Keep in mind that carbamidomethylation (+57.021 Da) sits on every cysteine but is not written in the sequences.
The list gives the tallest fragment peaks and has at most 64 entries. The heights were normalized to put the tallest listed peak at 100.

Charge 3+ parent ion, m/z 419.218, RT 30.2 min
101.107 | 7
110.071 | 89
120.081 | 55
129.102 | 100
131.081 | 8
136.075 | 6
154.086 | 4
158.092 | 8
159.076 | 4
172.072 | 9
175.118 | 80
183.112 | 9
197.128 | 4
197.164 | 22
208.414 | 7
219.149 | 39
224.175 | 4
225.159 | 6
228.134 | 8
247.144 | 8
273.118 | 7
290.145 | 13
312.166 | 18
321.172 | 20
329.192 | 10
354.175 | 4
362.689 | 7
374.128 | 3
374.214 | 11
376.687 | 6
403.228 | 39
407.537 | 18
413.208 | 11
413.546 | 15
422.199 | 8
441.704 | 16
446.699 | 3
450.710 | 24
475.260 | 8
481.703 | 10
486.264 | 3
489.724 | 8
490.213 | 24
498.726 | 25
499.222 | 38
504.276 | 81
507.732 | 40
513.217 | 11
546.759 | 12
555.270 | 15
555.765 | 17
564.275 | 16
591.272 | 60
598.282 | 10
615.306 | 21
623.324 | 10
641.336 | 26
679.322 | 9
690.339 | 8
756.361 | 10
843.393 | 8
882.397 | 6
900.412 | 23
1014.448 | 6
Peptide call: KLNGSDHTLDR
Chance of being right: 99%
Elemental formula: C51H86N18O19
Calculated mass: 1254.6317 Da
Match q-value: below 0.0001
Protein: Electron transfer flavoprotein subunit beta (RAM_08400, A0A9R0U750)
Taxon: Amycolatopsis mediterranei
Observed mass: 1254.632 Da
Residues the ladder does not order: none
Labelled peaks: 175.118 y1; 290.145 y2; 403.228 y3; 504.276 y4; 641.336 y5; 321.172 y5++; 756.361 y6; 843.393 y7; 422.199 y7++; 900.412 y8; 450.710 y8++; 1014.448 y9; 507.732 y9++; 564.275 y10++; 615.306 b6; 376.687 b7++; 158.092 y1-NH3; 273.118 y2-NH3; 486.264 y4-H2O; 623.324 y5-H2O; 312.166 y5-H2O++; 882.397 y8-H2O; 441.704 y8-H2O++; 498.726 y9-H2O++; 499.222 y9-NH3++; 555.270 y10-H2O++; 555.765 y10-NH3++; 224.175 b2-H2O; 225.159 b2-NH3; 598.282 b6-NH3; 101.107 a1; 413.208 p-H2O+++; 413.546 p-NH3+++; 172.072 int NG; 228.134 int LN; 374.128 int NGSD; 110.071 imm H

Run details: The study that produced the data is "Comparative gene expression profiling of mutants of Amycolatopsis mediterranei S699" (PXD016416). This one is from Amycolatopsis mediterranei S699. Experimental condition: material: cells. The protease used was trypsin. Acquisition was done on Q Exactive.